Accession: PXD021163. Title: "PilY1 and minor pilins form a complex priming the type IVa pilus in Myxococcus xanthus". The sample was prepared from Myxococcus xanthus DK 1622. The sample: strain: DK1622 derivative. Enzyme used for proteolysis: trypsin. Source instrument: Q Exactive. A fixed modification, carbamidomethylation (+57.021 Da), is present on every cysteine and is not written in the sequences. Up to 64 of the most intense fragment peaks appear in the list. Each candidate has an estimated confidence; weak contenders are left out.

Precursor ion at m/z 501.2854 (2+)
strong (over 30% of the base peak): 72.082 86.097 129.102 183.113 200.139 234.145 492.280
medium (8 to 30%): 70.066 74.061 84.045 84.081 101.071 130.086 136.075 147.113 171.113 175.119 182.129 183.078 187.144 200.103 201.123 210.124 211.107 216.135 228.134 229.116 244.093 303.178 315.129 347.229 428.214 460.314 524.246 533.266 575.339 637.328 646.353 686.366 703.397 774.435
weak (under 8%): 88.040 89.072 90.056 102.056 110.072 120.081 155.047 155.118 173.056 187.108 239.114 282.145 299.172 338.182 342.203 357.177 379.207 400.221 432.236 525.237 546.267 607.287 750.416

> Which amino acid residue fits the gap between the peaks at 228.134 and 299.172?
For a gap of 71.038, the match is alanine (A), with residue mass 71.037.

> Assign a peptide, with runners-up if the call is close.
QVAQDLISK [0.99]

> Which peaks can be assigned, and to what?
86.097 -> immonium L/I, 72.082 -> immonium V, 183.113 -> internal IS-H2O, 234.145 -> y2, 200.139 -> a2, 129.102 -> y1-H2O, 492.280 -> precursor-H2O++, 774.435 -> y7, 147.113 -> y1, 84.081 -> immonium K-NH3, 524.246 -> b5-H2O, 575.339 -> y5, 101.071 -> a1, 637.328 -> b6-H2O, 244.093 -> internal QD, 84.045 -> immonium Q-NH3, 315.129 -> internal AQD, 201.123 -> internal IS, 130.086 -> y1-NH3, 200.103 -> internal AQ, 210.124 -> b2-H2O, 347.229 -> y3, 686.366 -> y6-NH3, 216.135 -> y2-H2O, 428.214 -> internal AQDL, 171.113 -> internal VA, 228.134 -> b2, 229.116 -> internal DL, 460.314 -> y4, 211.107 -> b2-NH3, 703.397 -> y6, 299.172 -> b3, 750.416 -> b7-H2O, 379.207 -> y7-NH3++, 357.177 -> internal QDL, 282.145 -> b3-NH3, 342.203 -> internal DLI, 88.040 -> immonium D

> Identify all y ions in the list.
y1, y2, y3, y4, y5, y6 and y7.

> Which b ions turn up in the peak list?
b2 and b3.

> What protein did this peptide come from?
Lipoprotein, BMP family (MXAN_5711, Q1D0H4), residues 255 to 263.

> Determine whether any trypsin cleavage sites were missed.
No site was missed.